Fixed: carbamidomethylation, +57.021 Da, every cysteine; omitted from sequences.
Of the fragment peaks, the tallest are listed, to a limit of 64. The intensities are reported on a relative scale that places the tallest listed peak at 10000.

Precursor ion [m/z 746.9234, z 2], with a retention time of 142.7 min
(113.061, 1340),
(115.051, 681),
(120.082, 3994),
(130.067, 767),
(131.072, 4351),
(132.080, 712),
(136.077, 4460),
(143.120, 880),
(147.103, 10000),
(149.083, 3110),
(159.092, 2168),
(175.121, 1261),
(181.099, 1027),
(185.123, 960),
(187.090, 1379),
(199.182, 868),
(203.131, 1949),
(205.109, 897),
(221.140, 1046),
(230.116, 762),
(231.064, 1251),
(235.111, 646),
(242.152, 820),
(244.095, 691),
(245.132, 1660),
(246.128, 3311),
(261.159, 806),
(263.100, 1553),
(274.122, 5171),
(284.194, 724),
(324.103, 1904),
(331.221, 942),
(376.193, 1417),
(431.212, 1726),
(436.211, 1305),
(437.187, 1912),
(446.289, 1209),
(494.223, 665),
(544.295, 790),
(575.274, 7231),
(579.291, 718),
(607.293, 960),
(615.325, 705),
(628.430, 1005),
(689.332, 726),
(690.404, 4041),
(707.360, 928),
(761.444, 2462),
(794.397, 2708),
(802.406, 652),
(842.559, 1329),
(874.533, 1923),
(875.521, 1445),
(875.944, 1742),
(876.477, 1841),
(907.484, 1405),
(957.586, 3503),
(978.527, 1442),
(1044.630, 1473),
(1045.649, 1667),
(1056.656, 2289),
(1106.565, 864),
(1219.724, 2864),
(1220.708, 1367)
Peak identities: 175.121 is y1, 628.430 is y5, 842.559 is y7, 957.586 is y8, 1056.656 is y9, 1219.724 is y10, 274.122 is b2, 437.187 is b3, 246.128 is a2, 136.077 is Imm-Y, 159.092 is Imm-W
Likeliest peptide: SWYVDTILNLIR
Confidence in the match: 85%
Not ruled out: other (prob. 15%)
Formula: C70H109N17O19; Calculated mass: 1491.8086 Da; Matched intensity: 25%; Cleavages seen: 6 of 11; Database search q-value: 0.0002; Protein: AP-2 complex subunit alpha-1 (AP2A1, O95782); Location: 440-451; Organism: Homo sapiens

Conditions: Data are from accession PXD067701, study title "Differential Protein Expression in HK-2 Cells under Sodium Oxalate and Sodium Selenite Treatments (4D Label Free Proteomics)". The sample was sourced from Homo sapiens. Experimental condition: strain: HK-2; material: cells. Digested with trypsin. Which instrument and fragmentation? Q Exactive and HCD.